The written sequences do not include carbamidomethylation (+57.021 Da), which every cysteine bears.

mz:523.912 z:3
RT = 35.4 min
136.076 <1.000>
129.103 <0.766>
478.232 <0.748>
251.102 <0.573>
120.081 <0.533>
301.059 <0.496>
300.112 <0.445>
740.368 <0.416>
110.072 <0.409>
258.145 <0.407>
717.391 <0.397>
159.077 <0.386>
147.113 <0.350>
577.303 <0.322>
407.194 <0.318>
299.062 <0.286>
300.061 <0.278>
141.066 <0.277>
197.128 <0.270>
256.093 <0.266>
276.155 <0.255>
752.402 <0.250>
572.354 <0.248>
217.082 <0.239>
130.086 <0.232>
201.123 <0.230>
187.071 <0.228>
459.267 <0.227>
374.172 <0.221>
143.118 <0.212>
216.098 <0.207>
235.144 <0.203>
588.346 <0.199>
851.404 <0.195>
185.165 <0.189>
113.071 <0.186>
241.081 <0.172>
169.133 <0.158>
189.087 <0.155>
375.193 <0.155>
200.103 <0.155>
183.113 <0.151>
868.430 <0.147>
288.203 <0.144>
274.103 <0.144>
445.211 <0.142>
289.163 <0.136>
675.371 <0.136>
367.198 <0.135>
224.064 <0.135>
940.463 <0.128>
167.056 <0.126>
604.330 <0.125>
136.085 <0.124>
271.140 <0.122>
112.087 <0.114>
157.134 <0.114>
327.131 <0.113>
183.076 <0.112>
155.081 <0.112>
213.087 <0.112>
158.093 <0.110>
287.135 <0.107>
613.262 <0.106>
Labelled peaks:
129.103	y1-H2O
130.086	y1-NH3
136.076	Imm-Y
141.066	b2-H2O
147.113	y1
159.077	b2
256.093	b3-H2O
258.145	y2-H2O
271.140	internal-QAA
274.103	b3
276.155	y2
287.135	internal-ASQ
327.131	b4-H2O
407.194	y3
478.232	y4
577.303	y5
613.262	b7-H2O
740.368	y6
851.404	y7-NH3
868.430	y7
Rank 1: GTDASQAAQYVAMEK - confident
Mods: none
Monoisotopic mass: 1568.7141 Da
Matched intensity: 41%
Measured neutral mass: 1568.714 Da
Order taken from the database: G1-T2, A4-A8

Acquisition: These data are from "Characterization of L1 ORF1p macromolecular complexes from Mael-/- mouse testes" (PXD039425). The sample analysed here came from Mus musculus. Sample conditions: strain: C57BL/6; material: testis extract; genotype: Mael knockout; time: 3 months of age; treatment: anti-ORF1p immunoprecipitation; rnase treatment: RNase A, T1 and I. Proteins were digested with trypsin. MS/MS on Q Exactive, fragmentation by HCD.